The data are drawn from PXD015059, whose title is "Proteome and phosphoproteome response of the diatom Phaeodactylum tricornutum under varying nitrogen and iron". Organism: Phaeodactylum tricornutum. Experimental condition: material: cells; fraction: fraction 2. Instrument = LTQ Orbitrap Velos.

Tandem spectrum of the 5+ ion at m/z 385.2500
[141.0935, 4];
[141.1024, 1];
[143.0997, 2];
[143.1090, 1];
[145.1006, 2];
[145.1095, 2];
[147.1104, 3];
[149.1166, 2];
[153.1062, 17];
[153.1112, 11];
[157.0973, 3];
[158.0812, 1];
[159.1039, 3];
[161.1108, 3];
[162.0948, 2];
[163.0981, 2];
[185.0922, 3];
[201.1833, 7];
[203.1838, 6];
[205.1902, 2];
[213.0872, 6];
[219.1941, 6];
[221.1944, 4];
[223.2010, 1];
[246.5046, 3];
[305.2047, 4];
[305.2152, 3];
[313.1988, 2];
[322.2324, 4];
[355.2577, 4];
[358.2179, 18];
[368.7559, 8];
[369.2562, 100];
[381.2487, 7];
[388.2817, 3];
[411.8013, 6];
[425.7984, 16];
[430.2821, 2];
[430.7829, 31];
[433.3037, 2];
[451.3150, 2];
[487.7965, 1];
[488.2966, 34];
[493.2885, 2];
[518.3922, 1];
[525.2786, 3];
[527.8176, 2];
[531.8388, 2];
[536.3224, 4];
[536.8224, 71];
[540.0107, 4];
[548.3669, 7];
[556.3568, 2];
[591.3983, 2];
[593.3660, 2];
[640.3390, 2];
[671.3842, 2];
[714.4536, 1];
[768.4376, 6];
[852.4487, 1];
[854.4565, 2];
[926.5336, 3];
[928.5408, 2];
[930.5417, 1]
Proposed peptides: {"(itraq8)-K(itraq8)LPDVGRPK(itraq8)": "almost certain"}
Mods: an iTRAQ 8-plex tag on the N-terminus, an iTRAQ 8-plex tag on K1 and an iTRAQ 8-plex tag on K9
Elemental formula: C66[13C]21H152N23[15N]3O21
Theoretical neutral mass: 1921.2241 Da
Mass error: -5.4 ppm
Share of listed intensity explained: 67%
Backbone bonds with an ion: 7 of 8
Stretches of unproven order: G6-R7
Peak annotations:
| m/z | ion |
|---|---|
| 157.0973 | internal VG |
| 185.0922 | internal PD-CO |
| 213.0872 | internal PD |
| 305.2152 | intact tag |
| 313.1988 | internal VGR |
| 358.2179 | y7³⁺ |
| 369.2562 | b1²⁺ |
| 381.2487 | y4²⁺ |
| 425.7984 | b2²⁺ |
| 430.7829 | y5²⁺ |
| 433.3037 | y1-H2O |
| 451.3150 | y1 |
| 488.2966 | y6²⁺ |
| 525.2786 | internal PDVGR |
| 527.8176 | y7-H2O²⁺ |
| 531.8388 | b4²⁺ |
| 536.8224 | y7²⁺ |
| 548.3669 | y2 |
| 593.3660 | y8²⁺ |